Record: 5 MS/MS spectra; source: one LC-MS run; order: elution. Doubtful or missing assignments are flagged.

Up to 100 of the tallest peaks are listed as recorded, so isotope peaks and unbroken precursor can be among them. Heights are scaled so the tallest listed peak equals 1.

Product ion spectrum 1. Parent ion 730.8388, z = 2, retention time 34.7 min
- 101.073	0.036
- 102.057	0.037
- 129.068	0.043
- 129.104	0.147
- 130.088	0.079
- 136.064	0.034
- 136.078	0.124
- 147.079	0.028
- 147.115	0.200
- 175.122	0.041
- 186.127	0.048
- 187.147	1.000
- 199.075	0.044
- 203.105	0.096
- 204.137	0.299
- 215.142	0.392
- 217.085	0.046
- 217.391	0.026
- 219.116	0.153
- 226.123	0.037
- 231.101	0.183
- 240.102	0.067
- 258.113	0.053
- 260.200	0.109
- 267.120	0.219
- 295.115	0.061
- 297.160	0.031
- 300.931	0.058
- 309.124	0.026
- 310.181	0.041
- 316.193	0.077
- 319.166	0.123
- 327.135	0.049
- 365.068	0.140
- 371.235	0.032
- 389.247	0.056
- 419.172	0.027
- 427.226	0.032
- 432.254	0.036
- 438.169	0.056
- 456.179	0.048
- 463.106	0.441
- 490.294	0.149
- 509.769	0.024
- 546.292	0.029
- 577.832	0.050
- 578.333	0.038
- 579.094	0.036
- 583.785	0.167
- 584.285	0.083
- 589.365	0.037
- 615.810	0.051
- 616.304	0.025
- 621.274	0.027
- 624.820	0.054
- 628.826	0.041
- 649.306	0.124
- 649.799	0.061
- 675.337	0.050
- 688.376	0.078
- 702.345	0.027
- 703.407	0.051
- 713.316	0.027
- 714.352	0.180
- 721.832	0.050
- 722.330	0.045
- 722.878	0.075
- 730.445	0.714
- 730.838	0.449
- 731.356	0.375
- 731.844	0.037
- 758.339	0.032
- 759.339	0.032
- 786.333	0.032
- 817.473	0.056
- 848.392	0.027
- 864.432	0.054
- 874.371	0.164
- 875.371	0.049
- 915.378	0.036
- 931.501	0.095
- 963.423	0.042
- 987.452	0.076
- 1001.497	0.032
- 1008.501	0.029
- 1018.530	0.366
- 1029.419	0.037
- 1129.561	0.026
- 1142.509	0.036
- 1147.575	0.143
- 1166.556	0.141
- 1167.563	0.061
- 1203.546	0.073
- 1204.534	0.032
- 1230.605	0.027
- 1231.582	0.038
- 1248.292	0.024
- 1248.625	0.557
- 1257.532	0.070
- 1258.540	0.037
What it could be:
1. YMGTD(-h2o)HVENIDGK | 0.70
2. YMGT(-h2o)DHVENIDGK | 0.15
Too few site-determining ions to place the modification firmly.
Annotated peaks, assuming the first: y1 147.115; y2 204.137; y3 319.166; y4 432.254; y5 546.292; y6 675.337; y9 1008.501; y11 1166.556; y11^2+ 583.785; y12^2+ 649.306; b2 295.115; b7 786.333; b8 915.378; b9 1029.419; b10 1142.509; b11 1257.532; y1-H2O 129.104; y1-NH3 130.088; y2-H2O 186.127; a2 267.120; a7 758.339; parent-H2O^2+ 721.832; parent^2+ 730.838; E immonium 102.057; Y immonium 136.078; y11^2+ isotope 584.285; parent-H2O^2+ isotope 722.330; a7 isotope 759.339; y11 isotope 1167.563; b11 isotope 1258.540

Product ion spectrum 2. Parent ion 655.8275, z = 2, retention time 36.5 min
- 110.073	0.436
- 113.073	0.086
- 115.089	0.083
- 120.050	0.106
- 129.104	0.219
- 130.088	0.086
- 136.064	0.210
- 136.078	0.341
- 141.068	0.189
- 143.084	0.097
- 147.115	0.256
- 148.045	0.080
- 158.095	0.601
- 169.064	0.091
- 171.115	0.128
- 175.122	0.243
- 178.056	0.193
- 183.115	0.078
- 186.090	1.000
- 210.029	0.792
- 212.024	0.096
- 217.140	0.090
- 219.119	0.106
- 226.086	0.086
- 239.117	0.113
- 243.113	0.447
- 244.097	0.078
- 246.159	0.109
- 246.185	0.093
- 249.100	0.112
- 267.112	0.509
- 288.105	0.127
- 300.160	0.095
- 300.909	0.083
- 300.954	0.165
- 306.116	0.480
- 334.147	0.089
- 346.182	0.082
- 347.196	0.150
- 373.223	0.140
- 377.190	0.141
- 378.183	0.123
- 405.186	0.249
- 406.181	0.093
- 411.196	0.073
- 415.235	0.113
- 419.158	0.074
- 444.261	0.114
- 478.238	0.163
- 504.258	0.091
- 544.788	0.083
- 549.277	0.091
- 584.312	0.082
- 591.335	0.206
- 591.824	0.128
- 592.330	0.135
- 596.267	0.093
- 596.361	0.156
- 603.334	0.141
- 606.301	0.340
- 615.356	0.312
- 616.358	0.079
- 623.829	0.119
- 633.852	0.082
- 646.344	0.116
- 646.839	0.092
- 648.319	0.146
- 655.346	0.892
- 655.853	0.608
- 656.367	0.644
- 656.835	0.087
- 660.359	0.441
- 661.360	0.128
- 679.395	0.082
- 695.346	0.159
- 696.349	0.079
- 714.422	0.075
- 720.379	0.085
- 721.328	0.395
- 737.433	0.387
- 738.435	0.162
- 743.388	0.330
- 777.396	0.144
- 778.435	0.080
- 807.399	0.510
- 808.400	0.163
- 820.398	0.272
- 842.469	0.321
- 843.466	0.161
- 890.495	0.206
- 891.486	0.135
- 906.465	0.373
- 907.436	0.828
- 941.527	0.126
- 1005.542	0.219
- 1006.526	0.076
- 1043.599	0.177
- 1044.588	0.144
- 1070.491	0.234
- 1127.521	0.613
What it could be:
1. ASM(ox)VVM(diox)GPMLAR | 0.20
2. ASM(ox)VVMGPM(diox)LAR | 0.20
Too few site-determining ions to place the modification firmly.
Annotated peaks, assuming the first: y1 175.122; y2 246.159; y7 807.399; y8 906.465; y9 1005.542; b3 306.116; b4 405.186; b5 504.258; y1-NH3 158.095; b2-H2O 141.068; b3-H2O 288.105; a4 377.190; parent-CH4SO^2+ 623.829; y7 isotope 808.400

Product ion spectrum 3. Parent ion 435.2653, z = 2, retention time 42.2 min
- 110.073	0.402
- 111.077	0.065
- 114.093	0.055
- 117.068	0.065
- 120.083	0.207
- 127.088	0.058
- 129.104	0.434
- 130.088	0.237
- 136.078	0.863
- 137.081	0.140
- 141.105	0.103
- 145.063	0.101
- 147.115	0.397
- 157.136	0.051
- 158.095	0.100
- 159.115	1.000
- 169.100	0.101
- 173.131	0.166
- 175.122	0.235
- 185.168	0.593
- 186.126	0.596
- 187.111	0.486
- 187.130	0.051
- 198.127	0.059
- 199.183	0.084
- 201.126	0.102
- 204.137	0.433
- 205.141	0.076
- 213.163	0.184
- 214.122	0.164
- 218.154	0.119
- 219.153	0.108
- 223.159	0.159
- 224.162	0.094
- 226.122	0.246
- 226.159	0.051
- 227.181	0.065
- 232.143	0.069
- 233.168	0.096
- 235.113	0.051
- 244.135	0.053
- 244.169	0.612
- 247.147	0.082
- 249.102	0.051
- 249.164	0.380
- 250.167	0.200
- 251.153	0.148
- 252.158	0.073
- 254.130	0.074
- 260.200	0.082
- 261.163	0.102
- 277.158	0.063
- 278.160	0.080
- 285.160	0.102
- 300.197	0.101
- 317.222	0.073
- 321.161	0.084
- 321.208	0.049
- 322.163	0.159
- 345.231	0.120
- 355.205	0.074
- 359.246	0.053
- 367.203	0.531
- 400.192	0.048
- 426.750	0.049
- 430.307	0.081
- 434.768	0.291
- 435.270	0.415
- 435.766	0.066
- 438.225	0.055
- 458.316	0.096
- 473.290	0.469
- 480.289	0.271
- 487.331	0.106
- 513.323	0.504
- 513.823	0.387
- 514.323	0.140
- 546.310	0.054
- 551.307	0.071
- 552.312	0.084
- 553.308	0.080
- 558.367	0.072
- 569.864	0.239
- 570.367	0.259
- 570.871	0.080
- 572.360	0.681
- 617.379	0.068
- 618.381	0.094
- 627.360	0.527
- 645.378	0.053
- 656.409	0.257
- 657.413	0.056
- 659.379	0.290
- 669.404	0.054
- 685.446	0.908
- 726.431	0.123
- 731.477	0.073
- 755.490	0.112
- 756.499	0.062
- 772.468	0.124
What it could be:
1. DLT(-h2o)AGIVAK | 0.25
2. D(-h2o)LTAGIVAK | 0.15
Too few site-determining ions to place the modification firmly.
Annotated peaks, assuming the first: y1 147.115; y2 218.154; y3 317.222; y4 430.307; y5 487.331; y5^2+ 244.169; y6 558.367; y7^2+ 321.208; b6 553.308; y1-H2O 129.104; y1-NH3 130.088; y3-NH3 300.197; a2 201.126; parent-NH3^2+ 426.750

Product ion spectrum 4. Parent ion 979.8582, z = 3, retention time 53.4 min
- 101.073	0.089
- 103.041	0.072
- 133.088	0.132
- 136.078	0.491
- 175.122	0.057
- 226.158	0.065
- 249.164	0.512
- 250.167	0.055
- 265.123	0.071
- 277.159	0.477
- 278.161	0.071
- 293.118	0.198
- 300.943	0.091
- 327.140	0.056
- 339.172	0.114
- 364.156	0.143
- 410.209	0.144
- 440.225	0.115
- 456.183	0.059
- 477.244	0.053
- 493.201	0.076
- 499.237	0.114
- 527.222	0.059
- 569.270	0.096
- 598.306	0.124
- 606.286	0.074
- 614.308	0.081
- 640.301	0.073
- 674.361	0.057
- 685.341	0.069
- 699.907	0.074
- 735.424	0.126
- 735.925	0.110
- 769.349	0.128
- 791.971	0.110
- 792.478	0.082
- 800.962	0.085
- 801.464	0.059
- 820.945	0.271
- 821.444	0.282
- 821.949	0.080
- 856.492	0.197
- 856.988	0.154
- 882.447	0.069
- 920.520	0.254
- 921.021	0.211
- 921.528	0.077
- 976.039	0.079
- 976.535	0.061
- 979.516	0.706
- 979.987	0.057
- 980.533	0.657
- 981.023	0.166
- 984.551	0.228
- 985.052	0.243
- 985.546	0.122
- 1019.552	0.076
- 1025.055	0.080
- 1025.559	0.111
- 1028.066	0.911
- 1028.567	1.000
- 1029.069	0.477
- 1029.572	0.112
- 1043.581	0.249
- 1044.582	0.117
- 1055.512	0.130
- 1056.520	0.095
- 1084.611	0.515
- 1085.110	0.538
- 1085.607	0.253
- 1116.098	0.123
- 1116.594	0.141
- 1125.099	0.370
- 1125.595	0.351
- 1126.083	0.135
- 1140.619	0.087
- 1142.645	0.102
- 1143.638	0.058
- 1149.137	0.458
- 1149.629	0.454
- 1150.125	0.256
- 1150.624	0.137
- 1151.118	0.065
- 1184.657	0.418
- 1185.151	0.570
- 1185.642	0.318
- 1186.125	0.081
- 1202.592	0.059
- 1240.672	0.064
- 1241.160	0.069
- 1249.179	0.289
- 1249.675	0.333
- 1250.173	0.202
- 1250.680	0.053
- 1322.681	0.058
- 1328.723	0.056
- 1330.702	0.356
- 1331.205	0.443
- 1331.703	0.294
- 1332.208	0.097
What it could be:
1. LYYEAELSQQEIANQLQISRPTVSR via the M+1 peak | 0.99
Annotated peaks: y1 175.122; y12^2+ 699.907; y13^2+ 735.424; y14^2+ 791.971; y15^2+ 856.492; y16^2+ 920.520; y17^2+ 984.551; y18^2+ 1028.066; y19^2+ 1084.611; y20^2+ 1149.137; y21^2+ 1184.657; y22^2+ 1249.179; y23^2+ 1330.702; b2 277.159; b3 440.225; b4 569.270; b5 640.301; b6 769.349; y17-NH3^2+ 976.039; y18-NH3^2+ 1019.552; y20-NH3^2+ 1140.619; a2 249.164; internal YE-CO 265.123; internal YE 293.118; internal YY 327.140; internal YEA 364.156; internal YYE 456.183; internal YEAE 493.201; internal YYEA 527.222; Q immonium 101.073; Y immonium 136.078; a2 isotope 250.167; b2 isotope 278.161; y13^2+ isotope 735.925; y14^2+ isotope 792.478; y15^2+ isotope 856.988; y16^2+ isotope 921.021; y16^2+ 2nd isotope 921.528; y17-NH3^2+ isotope 976.535; y17^2+ isotope 985.052; y17^2+ 2nd isotope 985.546; y18^2+ isotope 1028.567; y18^2+ 2nd isotope 1029.069; y18^2+ 3rd isotope 1029.572; y19^2+ isotope 1085.110; y19^2+ 2nd isotope 1085.607; y20^2+ isotope 1149.629; y20^2+ 2nd isotope 1150.125; y20^2+ 3rd isotope 1150.624; y21^2+ isotope 1185.151; y21^2+ 2nd isotope 1185.642; y22^2+ isotope 1249.675; y22^2+ 2nd isotope 1250.173; y22^2+ 3rd isotope 1250.680; y23^2+ isotope 1331.205; y23^2+ 2nd isotope 1331.703; y23^2+ 3rd isotope 1332.208

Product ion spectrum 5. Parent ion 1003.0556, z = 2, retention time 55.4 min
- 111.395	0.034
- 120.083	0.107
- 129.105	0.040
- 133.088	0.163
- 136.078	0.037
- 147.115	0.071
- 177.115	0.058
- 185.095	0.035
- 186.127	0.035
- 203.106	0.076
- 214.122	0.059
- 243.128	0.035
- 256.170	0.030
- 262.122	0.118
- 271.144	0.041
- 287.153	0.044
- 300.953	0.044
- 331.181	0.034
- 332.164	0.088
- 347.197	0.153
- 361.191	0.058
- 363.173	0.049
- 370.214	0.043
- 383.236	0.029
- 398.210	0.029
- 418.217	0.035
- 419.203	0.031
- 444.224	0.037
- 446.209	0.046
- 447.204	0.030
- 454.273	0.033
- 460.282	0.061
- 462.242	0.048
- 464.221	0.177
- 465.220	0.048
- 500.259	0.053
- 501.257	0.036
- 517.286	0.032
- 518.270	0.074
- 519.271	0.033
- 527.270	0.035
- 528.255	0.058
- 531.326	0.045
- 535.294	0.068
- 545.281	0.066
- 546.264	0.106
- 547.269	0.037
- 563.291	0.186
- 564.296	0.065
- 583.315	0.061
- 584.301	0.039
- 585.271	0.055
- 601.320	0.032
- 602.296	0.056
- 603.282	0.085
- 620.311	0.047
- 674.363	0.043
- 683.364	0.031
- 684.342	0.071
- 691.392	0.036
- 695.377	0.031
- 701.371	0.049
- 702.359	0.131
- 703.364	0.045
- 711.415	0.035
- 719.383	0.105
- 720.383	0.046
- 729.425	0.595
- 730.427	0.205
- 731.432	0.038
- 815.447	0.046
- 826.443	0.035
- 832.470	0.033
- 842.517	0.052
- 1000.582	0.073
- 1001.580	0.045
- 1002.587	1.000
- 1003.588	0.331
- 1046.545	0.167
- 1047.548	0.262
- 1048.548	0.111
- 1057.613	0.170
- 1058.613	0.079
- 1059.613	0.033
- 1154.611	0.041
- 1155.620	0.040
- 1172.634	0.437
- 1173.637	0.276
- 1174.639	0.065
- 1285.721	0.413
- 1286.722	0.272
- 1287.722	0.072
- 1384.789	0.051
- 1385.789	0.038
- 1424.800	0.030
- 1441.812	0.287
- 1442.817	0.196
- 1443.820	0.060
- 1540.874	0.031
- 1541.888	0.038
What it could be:
1. TTFNVGVIN(deam)GGTIPTAIAEK via the M+1 peak | 0.90
Annotated peaks: y1 147.115; y3 347.197; y4 460.282; y5 531.326; y7 729.425; y8 842.517; y10 1000.582; y11 1057.613; y12 1172.634; y13 1285.721; y14 1384.789; y15 1441.812; y16 1540.874; b2 203.106; b4 464.221; b5 563.291; b6 620.311; b7 719.383; b8 832.470; y1-H2O 129.105; y7-H2O 711.415; b2-H2O 185.095; b3-H2O 332.164; b4-H2O 446.209; b5-H2O 545.281; b5-NH3 546.264; b6-H2O 602.296; b6-NH3 603.282; b7-H2O 701.371; b7-NH3 702.359; b8-NH3 815.447; a5 535.294; a7 691.392; internal NV-CO 186.127; internal NV 214.122; internal VGV 256.170; internal FN 262.122; internal NVG 271.144; internal FNV 361.191; internal TFN 363.173; internal NVGV 370.214; internal IPTA 383.236; internal FNVG 418.217; internal PTAIA 454.273; internal TFNV 462.242; internal PTAIAE 583.315; F immonium 120.083; b4 isotope 465.220; b5-NH3 isotope 547.269; b5 isotope 564.296; b7-NH3 isotope 703.364; b7 isotope 720.383; y7 isotope 730.427; y7 2nd isotope 731.432; y10 isotope 1001.580; y11 isotope 1058.613; y11 2nd isotope 1059.613; y12 isotope 1173.637; y12 2nd isotope 1174.639; y13 isotope 1286.722; y13 2nd isotope 1287.722; y14 isotope 1385.789; y15 isotope 1442.817; y15 2nd isotope 1443.820; y16 isotope 1541.888

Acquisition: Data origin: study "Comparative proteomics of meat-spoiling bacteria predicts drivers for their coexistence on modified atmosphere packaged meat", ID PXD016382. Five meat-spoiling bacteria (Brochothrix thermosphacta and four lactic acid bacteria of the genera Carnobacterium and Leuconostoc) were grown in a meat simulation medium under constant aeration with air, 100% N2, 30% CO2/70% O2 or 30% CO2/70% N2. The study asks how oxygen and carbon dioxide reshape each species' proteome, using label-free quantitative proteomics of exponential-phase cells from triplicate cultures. Experimental condition: material: bacterial cells; medium: meat simulation medium; time: exponential growth phase. Proteins were proteolysed with trypsin. Peptides were fragmented with HCD and the spectra were recorded on Q Exactive HF-X.